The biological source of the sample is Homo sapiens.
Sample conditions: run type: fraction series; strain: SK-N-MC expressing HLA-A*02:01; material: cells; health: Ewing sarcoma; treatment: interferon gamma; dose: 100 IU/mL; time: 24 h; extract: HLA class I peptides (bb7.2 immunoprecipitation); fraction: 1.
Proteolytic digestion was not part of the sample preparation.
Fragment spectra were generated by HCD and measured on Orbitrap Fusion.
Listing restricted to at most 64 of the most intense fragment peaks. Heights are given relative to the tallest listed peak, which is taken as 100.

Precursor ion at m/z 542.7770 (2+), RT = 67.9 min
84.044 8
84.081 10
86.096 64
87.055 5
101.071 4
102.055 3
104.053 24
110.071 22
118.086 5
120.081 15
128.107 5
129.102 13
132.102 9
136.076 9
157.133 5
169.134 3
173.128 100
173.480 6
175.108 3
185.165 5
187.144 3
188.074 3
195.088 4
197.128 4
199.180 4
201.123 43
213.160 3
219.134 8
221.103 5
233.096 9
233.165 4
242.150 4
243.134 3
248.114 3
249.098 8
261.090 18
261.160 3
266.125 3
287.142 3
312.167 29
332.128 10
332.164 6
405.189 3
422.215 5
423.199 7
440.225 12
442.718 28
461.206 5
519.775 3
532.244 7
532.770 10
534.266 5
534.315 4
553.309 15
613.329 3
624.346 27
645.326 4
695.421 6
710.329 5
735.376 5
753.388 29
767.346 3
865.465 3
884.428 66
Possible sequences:
1) SIMEAIQHGV | very high, 99%
PTMs: none
Calculated monoisotopic mass: 1083.5383 Da
Mass error: +1.1 ppm
Intensity explained: 76%
Cleavages seen: 8 of 9
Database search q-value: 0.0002
Protein: UDP-glucuronosyltransferase 3A2 (UGT3A2, Q3SY77)
Residues: 374-383
Order not fixed by the main ion series: S1-I2
Peak identities: 173.13 is a2 | 884.43 is y8 | 86.10 is L/I immonium | 201.12 is b2 | 312.17 is y3 | 753.39 is y7 | 442.72 is y8++ | 624.35 is y6 | 104.05 is M immonium | 110.07 is H immonium | 261.09 is internal ME | 553.31 is y5 | 440.23 is y4 | 332.13 is internal MEA | 233.10 is internal ME-CO | 84.04 is E-H2O immonium | 532.24 is b5 | 423.20 is y4-NH3 | 332.16 is b3 | 422.22 is y4-H2O | 735.38 is y7-H2O | 534.27 is prec-NH3++ | 461.21 is b4 | 118.09 is y1 | 195.09 is internal HG | 101.07 is Q immonium | 645.33 is b6 | 242.15 is internal IQ | 175.11 is y2 | 102.06 is E immonium | 266.13 is internal QH